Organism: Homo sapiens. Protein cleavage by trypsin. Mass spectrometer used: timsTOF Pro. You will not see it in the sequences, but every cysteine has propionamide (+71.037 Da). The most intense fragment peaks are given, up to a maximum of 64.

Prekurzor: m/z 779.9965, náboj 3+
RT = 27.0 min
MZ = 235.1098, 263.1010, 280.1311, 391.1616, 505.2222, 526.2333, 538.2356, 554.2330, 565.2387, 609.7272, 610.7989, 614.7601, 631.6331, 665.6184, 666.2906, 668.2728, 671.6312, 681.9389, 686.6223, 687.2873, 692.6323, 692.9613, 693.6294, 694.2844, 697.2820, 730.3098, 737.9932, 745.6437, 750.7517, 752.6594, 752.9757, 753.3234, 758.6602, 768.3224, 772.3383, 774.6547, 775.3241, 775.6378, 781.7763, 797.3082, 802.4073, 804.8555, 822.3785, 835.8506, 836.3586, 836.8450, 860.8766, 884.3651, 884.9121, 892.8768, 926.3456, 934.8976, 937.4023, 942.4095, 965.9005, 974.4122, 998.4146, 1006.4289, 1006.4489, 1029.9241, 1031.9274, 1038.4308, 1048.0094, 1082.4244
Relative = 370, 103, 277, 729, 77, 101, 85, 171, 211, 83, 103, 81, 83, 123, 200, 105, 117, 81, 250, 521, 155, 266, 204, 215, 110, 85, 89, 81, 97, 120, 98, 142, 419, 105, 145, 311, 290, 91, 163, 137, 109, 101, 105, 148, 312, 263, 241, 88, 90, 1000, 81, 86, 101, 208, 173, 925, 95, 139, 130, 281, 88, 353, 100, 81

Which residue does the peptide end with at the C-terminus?
Arginine, written R.

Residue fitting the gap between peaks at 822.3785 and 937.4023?
gap=115.0238; residue=aspartate (D); residue mass=115.0269

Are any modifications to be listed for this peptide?
Modified: yes (oxidation on M9 and oxidation on M16).

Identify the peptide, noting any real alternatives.
DFQYNEEEM[Oxidation]KADKEEM[Oxidation]NR
Confidence: almost certain

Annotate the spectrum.
565.2387 y4
694.2844 y5
822.3785 y6
937.4023 y7
835.8506 y13^2
892.8768 y14^2
974.4122 y15^2
1038.4308 y16^2
263.1010 b2
391.1616 b3
554.2330 b4
668.2728 b5
797.3082 b6
926.3456 b7
1082.4244 b17^2
860.8766 y14-CH4SO^2
884.3651 y14-NH3^2
942.4095 y15-CH4SO^2
965.9005 y15-NH3^2
1006.4289 y16-CH4SO^2
1029.9241 y16-NH3^2
235.1098 a2
758.6602 p-CH4SO^3

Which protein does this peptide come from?
V-type proton ATPase subunit C 1 (ATP6V1C1, P21283), residues 250 to 267.

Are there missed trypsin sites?
The chain stayed uncut after K10 and K13, which makes 2.

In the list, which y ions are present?
y4, y5, y6, y7, y13, y14, y15 and y16.

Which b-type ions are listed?
b2, b3, b4, b5, b6, b7 and b17.